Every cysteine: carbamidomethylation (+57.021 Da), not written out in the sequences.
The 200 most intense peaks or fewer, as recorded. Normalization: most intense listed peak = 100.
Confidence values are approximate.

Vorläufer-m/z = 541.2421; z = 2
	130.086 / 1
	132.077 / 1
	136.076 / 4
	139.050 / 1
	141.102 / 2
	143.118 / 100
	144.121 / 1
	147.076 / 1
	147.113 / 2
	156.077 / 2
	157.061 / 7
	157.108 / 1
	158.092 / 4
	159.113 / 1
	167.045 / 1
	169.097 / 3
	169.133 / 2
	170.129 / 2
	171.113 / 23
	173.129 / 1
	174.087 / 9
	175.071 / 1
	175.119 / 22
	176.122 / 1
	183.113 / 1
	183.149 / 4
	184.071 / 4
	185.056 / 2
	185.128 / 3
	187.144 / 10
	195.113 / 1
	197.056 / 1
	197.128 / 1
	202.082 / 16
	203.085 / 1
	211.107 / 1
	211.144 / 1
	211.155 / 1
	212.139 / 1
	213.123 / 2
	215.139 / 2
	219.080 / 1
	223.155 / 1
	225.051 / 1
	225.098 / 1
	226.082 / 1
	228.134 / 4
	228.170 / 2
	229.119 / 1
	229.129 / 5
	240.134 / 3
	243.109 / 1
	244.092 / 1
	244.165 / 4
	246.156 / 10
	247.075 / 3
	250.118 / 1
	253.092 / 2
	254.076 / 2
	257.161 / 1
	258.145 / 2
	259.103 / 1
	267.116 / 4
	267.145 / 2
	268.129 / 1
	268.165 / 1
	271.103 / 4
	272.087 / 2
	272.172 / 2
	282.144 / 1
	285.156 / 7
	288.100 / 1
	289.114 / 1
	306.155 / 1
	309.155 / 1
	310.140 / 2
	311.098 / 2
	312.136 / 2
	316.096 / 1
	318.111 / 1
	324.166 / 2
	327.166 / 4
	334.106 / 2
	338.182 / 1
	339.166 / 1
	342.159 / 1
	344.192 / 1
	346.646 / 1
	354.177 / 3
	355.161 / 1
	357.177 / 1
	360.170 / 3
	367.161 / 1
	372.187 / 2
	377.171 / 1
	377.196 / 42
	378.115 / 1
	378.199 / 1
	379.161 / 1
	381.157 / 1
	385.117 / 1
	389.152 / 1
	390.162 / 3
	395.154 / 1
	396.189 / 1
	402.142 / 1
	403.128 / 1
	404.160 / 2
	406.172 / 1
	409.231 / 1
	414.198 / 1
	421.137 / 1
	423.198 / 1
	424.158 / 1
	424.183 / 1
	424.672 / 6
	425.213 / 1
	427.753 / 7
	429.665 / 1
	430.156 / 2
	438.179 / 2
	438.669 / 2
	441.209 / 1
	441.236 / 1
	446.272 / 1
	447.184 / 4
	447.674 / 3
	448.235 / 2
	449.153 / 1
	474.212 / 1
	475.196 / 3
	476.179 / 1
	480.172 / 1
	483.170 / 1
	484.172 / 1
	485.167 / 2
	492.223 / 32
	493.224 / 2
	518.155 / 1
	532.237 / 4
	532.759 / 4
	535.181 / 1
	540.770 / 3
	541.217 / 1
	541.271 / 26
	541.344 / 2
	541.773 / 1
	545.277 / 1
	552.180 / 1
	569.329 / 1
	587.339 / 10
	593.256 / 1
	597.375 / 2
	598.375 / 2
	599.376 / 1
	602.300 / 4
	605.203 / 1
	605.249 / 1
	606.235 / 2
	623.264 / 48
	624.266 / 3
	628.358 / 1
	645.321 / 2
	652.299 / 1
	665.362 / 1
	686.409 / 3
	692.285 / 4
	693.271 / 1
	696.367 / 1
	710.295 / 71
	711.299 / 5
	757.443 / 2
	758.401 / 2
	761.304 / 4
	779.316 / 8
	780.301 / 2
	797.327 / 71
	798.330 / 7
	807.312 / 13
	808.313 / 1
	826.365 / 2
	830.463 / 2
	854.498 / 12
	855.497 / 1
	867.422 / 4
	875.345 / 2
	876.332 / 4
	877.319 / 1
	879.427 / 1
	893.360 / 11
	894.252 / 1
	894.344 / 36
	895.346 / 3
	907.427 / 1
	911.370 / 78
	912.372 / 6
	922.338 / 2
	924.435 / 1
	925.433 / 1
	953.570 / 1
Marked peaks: 143.118 -> a2 | 144.121 -> a2 iso1 | 147.076 -> SS-CO internal | 157.061 -> SS-H2O internal | 157.108 -> y1-H2O | 158.092 -> y1-NH3 | 171.113 -> b2 | 174.087 -> NS-CO internal | 175.071 -> SS internal | 175.119 -> y1 | 176.122 -> y1 iso1 | 184.071 -> NS-H2O internal | 202.082 -> NS internal | 203.085 -> MA internal | 219.080 -> SM internal | 228.134 -> LN internal | 229.129 -> y2-NH3 | 246.156 -> y2 | 247.075 -> MD internal | 257.161 -> a3 | 267.145 -> b3-H2O | 268.129 -> b3-NH3 | 271.103 -> NSS-H2O internal | 285.156 -> b3 | 289.114 -> NSS internal | 312.136 -> y5^2 | 316.096 -> SMD-H2O internal | 318.111 -> DMA internal | 334.106 -> SMD internal | 344.192 -> a4 | 346.646 -> y6-H2O^2 | 354.177 -> b4-H2O | 355.161 -> b4-NH3 | 360.170 -> y3-NH3 | 372.187 -> b4 | 377.196 -> y3 | 378.115 -> MDM internal | 378.199 -> y3 iso1 | 390.162 -> y7-H2O^2 | 421.137 -> SSMD internal | 441.209 -> b5-H2O | 447.184 -> y8-H2O^2 | 447.674 -> y8-NH3^2 | 449.153 -> MDMA internal | 474.212 -> y4-H2O | 475.196 -> y4-NH3 | 492.223 -> y4 | 493.224 -> y4 iso1 | 532.237 -> prec-H2O^2 | 605.249 -> y5-H2O | 606.235 -> y5-NH3 | 623.264 -> y5 | 624.266 -> y5 iso1 | 692.285 -> y6-H2O | 693.271 -> y6-NH3 | 710.295 -> y6 | 711.299 -> y6 iso1 | 779.316 -> y7-H2O | 780.301 -> y7-NH3 | 797.327 -> y7 | 798.330 -> y7 iso1 | 893.360 -> y8-H2O | 894.344 -> y8-NH3 | 895.346 -> y8-NH3 iso1 | 911.370 -> y8 | 912.372 -> y8 iso1
Proposed peptide: GLNSSMDMAR (almost certain)
Chemical formula: C41H72N14O16S2
Precursor error: +0.4 ppm
Matched intensity: 71%
Protein match: Ras/Rap GTPase-activating protein SynGAP (Syngap1, F6SEU4)
Species: Mus musculus

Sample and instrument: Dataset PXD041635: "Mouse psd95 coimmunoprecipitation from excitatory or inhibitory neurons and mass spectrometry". Sampled organism(s): Mus musculus. GFP nanobody immunoisolation; DTT reduction, IAA alkylation, TCA/acetone precipitation, trypsin/LysC digestion, HLB desalting; 20% of peptides analysed by nano-LC-MS/MS on a Q Exactive Plus with an 85 min gradient. Sample details: genotype: PSD95-GFP knock-in, Cre in CaMKII excitatory neurons; neuron type: excitatory; extract: GFP nanobody pull-down of PSD95 complexes. Protease used: trypsin. For these spectra the fragmentation method was HCD.